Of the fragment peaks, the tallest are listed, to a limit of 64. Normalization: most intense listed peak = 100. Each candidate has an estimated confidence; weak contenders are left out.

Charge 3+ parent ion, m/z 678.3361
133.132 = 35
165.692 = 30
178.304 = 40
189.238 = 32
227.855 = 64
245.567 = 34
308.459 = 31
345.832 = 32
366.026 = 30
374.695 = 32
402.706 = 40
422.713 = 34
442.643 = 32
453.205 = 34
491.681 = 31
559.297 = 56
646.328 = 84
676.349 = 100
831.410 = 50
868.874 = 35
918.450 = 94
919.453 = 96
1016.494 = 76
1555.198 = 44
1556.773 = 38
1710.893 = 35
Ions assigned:
m/z 676.349: b6
m/z 919.453: b10 iso1
m/z 918.450: b10
m/z 646.328: y8
m/z 1016.494: y13
m/z 559.297: y7
m/z 831.410: y10
Suggested sequence: [TMT6plex]-GSSSAGAGGGVGGANASAGGAGAR, highly likely, 90%
Chemical formula: C76[13C]4H134N29[15N]O32
Source protein: Homeotic protein female sterile (fs(1)h, P13709)
Residues: 905-928
Measured neutral mass: 2031.986 Da

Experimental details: Sample from Drosophila melanogaster. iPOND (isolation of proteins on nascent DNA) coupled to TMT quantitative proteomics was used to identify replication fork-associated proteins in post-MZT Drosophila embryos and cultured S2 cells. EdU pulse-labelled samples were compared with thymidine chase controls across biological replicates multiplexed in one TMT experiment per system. The digest was prepared with trypsin. The peptide ions were fragmented by HCD.